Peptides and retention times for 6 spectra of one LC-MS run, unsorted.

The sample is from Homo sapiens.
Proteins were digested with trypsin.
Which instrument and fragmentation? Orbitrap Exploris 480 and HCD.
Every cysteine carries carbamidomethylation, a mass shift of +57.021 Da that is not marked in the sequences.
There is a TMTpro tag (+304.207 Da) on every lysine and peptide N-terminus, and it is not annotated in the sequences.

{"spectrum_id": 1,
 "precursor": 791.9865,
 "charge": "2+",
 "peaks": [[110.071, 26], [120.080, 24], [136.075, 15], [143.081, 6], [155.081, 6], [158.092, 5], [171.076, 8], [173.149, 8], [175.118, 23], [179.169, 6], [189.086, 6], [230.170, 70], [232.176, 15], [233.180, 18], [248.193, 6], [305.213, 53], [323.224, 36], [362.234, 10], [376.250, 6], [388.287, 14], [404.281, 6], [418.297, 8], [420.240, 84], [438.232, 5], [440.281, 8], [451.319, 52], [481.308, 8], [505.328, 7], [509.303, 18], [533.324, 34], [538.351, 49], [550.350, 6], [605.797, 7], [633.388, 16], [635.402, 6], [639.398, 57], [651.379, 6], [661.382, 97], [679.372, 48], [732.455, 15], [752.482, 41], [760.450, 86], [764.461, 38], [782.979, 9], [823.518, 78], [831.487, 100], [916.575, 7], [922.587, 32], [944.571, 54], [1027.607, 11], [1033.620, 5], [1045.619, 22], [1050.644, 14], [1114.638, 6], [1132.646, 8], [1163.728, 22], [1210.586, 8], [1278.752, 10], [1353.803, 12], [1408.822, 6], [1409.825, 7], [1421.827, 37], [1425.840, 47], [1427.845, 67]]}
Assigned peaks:
- y1 +K, 451.319
- y2 +S, 538.351
- y3 +T, 639.398
- y4 +L, 752.482
- y5 +A, 823.518
- y6 +V, 922.587
- y7 +Q, 1050.644
- y8 +L, 1163.728
- b1 +N[+0.9840], 420.240
- b2 +L, 533.324
- b3 +Q, 661.382
- b4 +V, 760.450
- b5 +A, 831.487
- b6 +L, 944.571
- b7 +T, 1045.619
- b8 +S, 1132.646
- y7-NH3, 1033.620
- b7-H2O, 1027.607
- b8-H2O, 1114.638
- a2, 505.328
- a3, 633.388
- a4, 732.455
- a6, 916.575
- precursor-H2O++, 782.979
- int(TS-H2O), 171.076
- int(TS), 189.086
- intact tag, 305.213
Call: N[+0.9840]LQVALTSK [99%]
Recorded at 76.7 min

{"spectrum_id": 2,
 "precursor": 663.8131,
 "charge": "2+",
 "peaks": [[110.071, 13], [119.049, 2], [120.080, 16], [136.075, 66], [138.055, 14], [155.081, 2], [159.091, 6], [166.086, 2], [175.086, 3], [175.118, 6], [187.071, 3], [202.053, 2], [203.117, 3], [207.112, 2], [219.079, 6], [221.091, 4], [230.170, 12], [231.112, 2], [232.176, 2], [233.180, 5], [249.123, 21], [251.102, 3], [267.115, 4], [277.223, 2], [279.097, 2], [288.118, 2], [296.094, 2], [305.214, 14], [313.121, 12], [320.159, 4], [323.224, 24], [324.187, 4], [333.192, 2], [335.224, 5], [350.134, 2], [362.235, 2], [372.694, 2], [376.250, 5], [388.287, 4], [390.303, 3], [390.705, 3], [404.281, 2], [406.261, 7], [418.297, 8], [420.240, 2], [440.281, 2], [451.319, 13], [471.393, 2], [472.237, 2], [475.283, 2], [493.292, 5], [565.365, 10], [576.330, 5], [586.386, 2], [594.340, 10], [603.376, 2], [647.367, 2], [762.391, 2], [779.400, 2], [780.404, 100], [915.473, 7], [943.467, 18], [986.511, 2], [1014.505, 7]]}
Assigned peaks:
- y1 +F, 166.086
- y2 +M[+15.9949], 313.121
- b1 +T, 406.261
- b2 +S, 493.292
- b3 +T, 594.340
- b5 +AD, 780.404
- b6 +Y, 943.467
- b7 +A, 1014.505
- y2-CH4SO, 249.123
- y3-CH4SO, 320.159
- b2-H2O, 475.283
- b3-H2O, 576.330
- b4-H2O, 647.367
- b5-H2O, 762.391
- a6, 915.473
- a7, 986.511
- int(AD), 187.071
- int(AM[+15.9949]), 219.079
- int(DY-CO), 251.102
- int(DY), 279.097
- int(TAD), 288.118
- int(ADY), 350.134
- Imm-F, 120.080
- Imm-Y, 136.075
- intact tag, 305.214
Call: TSTADYAM[+15.9949]F [99%]
Recorded at 74.2 min

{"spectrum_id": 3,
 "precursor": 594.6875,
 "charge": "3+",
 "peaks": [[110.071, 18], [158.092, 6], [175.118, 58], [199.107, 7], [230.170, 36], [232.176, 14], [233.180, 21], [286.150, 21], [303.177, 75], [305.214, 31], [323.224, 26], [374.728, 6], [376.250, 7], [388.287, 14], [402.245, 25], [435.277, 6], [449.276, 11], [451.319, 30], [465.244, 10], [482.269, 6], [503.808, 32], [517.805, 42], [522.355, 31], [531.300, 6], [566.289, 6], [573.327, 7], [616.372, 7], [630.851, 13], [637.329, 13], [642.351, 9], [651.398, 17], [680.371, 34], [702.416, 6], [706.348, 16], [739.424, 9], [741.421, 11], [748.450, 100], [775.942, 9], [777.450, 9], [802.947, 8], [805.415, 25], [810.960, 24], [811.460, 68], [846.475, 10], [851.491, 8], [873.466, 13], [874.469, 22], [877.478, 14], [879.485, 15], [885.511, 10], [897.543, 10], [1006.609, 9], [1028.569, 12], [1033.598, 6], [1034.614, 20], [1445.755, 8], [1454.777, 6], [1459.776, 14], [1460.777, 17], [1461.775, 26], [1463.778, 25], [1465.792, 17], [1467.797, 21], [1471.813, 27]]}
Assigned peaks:
- y1 +K, 451.319
- y2 +A, 522.355
- y3 +E, 651.398
- y4 +P, 748.450
- y4++, 374.728
- y5 +H, 885.511
- b1 +C, 465.244
- b2 +K, 897.543
- b2++, 449.276
- b3++ +H, 517.805
- b5++ +PE, 630.851
- a3, 1006.609
- Imm-H, 110.071
- intact tag, 305.214
Call: CKHPEAK [99%]
Recorded at 25.6 min

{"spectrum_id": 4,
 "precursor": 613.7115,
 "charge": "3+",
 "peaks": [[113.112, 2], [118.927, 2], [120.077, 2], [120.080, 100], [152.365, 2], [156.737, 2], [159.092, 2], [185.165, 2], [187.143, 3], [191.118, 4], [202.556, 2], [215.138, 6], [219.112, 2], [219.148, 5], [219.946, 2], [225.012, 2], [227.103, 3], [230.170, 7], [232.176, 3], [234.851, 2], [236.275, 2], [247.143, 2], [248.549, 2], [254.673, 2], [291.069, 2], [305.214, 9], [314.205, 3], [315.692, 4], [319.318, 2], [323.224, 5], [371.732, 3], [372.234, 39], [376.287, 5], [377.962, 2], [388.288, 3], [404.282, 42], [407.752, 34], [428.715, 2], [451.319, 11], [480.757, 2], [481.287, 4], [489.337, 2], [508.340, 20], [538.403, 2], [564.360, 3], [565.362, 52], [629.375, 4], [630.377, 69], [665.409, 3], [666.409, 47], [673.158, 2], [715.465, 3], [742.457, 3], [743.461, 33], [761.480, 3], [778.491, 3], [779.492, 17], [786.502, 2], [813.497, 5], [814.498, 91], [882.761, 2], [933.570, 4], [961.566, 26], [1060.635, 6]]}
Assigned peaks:
- y1 +K, 451.319
- y2 +G, 508.340
- y2++, 254.673
- y3 +G, 565.362
- y4 +T, 666.409
- y5 +I, 779.492
- b1 +V, 404.282
- b3 +PQ[+0.9840], 630.377
- b4 +I, 743.461
- b5 +A, 814.498
- b6 +F, 961.566
- b7 +V, 1060.635
- y5-H2O, 761.480
- a1, 376.287
- a4, 715.465
- a5, 786.502
- a6, 933.570
- int(IT-CO), 187.143
- int(AF-CO), 191.118
- int(IT), 215.138
- int(AF), 219.112
- int(FV-CO), 219.148
- int(PQ[+0.9840]), 227.103
- int(FV), 247.143
- int(VIT), 314.205
- Imm-F, 120.080
- intact tag, 305.214
Call: VPQ[+0.9840]IAFVITGGK [95%]
Recorded at 101.9 min

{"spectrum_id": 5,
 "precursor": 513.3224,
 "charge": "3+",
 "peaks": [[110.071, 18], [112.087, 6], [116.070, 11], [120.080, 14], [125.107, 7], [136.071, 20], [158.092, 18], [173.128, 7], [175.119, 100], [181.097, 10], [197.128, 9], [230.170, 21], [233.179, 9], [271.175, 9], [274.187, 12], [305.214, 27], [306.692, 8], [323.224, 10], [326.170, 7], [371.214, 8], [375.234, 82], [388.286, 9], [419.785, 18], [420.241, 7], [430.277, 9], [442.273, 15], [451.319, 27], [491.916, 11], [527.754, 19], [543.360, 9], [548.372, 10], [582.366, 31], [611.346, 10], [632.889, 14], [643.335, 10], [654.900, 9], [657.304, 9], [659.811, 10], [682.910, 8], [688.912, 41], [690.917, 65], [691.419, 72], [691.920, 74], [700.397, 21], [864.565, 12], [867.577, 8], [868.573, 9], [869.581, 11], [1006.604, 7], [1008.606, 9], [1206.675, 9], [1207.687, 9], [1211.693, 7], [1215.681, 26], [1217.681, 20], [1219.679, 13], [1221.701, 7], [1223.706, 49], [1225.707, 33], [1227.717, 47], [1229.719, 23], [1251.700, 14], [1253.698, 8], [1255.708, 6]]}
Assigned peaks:
- y1 +R, 175.119
- y2 +V, 274.187
- y3 +T, 375.234
- y6 +PLN[+0.9840], 700.397
- b2++ +TK, 419.785
- b5++ +PLN[+0.9840], 582.366
- b6++ +T, 632.889
- y1-NH3, 158.092
- int(PLN[+0.9840]), 326.170
- Imm-R-NH3, 112.087
- intact tag, 305.214
Call: TKPLN[+0.9840]TVR [95%]
Recorded at 41.8 min

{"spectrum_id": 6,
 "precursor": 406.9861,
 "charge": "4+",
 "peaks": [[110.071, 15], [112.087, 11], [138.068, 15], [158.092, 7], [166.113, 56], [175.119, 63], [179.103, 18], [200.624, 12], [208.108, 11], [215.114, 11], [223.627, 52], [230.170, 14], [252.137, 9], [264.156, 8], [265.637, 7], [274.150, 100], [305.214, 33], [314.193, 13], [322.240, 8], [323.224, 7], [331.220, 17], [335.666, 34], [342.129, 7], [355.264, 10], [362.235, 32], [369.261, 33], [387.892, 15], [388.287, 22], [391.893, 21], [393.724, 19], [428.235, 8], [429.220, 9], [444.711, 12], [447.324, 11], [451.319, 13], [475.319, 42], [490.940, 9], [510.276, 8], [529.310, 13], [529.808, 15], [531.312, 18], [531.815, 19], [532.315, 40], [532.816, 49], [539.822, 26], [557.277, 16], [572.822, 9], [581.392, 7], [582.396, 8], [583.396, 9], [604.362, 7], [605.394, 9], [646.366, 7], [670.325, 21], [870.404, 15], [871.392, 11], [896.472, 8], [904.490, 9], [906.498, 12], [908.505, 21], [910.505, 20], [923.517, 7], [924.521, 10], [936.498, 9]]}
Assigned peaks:
- y1 +R, 175.119
- y2 +R, 331.220
- y2++, 166.113
- y3++ +N[+0.9840], 223.627
- y4++ +T, 274.150
- y7++ +PED, 444.711
- b1++ +K, 369.261
- b4++ +PED, 539.822
- y1-NH3, 158.092
- y2-NH3, 314.193
- y3-H2O, 428.235
- y3-NH3, 429.220
- y3-NH3++, 215.114
- y4-NH3++, 265.637
- y7-H2O, 870.404
- y7-NH3, 871.392
- b4-NH3++, 531.312
- int(PED), 342.129
- Imm-R-NH3, 112.087
- intact tag, 305.214
- b4-NH3++ iso1, 531.815
Call: KPEDTN[+0.9840]RR [99%]
Recorded at 22.3 min